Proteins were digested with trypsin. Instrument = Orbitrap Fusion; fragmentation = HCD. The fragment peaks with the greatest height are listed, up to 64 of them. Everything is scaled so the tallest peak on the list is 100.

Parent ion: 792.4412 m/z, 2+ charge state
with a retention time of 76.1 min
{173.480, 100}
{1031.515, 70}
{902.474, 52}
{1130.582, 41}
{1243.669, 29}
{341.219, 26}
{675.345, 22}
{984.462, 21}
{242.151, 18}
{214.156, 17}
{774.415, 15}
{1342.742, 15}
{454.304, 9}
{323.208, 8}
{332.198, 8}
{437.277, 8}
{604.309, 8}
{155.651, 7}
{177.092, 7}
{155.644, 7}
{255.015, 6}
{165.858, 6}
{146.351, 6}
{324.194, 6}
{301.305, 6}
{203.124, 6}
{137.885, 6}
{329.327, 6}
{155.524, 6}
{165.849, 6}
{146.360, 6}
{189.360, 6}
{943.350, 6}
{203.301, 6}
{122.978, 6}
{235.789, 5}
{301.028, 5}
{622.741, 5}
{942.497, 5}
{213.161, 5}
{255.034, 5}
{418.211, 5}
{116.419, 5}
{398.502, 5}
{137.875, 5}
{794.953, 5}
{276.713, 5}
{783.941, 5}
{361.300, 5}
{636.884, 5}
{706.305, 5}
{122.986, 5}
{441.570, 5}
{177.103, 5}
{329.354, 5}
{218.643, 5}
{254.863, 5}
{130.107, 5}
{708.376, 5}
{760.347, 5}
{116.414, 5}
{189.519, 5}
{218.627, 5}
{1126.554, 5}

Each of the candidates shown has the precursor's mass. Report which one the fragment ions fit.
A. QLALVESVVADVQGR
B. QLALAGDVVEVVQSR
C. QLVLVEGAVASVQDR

Candidate C, QLVLVEGAVASVQDR.

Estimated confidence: 99%
Identified fragments: 1031.515: y10; 902.474: y9; 1130.582: y11; 1243.669: y12; 341.219: b3; 675.345: y6; 242.151: b2; 214.156: a2; 774.415: y7; 1342.742: y13; 454.304: b4; 323.208: b3-H2O; 437.277: b4-NH3; 604.309: y5; 324.194: b3-NH3; 213.161: int(LV); 418.211: y3